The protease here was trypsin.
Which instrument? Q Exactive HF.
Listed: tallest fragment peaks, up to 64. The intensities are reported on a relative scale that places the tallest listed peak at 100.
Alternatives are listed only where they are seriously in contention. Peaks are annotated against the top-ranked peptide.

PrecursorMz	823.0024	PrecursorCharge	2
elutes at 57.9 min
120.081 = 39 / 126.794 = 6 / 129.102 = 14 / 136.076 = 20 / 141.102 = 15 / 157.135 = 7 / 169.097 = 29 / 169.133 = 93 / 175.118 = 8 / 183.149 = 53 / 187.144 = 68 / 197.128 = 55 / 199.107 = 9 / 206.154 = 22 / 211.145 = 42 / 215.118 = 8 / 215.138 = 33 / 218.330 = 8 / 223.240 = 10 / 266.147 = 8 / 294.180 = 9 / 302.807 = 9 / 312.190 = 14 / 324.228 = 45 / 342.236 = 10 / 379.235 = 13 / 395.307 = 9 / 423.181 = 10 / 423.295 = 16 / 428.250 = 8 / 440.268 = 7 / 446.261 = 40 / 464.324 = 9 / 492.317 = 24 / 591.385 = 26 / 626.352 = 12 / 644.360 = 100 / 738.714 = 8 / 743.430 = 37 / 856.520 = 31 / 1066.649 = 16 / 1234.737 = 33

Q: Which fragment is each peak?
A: y6 (644.360), a2 (187.144), b2-H2O (197.128), int IP-CO (183.149), int PIL (324.228), int IP (211.145), y4 (446.261), y7 (743.430), y12 (1234.737), b2 (215.138), y8 (856.520), int PA (169.097), int PAPILV (591.385), int PAPIL (492.317), int PILV (423.295), y10 (1066.649), int PA-CO (141.102), b3 (312.190), y1-H2O (129.102), int PAPI (379.235), y6-H2O (626.352), b3-H2O (294.180), int PT (199.107), int PAP (266.147), y4-H2O (428.250)

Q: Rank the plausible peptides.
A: TIPVPAPILVPTPTTK
Match probability: 99%
Not ruled out: none

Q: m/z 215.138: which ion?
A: The m/z 215.138 peak is b2, meaning the first 2 residues (TI), charge 1+.